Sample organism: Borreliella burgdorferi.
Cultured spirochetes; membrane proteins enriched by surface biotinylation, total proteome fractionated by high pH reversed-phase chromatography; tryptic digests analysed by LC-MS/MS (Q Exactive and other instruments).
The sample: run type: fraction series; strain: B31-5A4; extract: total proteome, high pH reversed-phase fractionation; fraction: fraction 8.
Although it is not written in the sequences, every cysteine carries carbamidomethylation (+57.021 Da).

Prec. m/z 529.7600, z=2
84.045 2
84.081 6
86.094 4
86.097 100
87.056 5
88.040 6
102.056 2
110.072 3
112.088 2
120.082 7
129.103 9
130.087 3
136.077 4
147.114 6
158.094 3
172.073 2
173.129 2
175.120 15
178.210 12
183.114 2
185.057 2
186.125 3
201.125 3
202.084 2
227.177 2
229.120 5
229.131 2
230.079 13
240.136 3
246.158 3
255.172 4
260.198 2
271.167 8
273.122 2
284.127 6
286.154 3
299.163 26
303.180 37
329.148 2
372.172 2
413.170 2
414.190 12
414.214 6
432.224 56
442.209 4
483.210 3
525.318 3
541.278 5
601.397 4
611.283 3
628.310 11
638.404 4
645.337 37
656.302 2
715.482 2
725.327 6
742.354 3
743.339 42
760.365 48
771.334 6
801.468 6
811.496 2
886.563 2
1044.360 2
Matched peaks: -
ID: no peptide assigned
Neutral mass: 1057.505 Da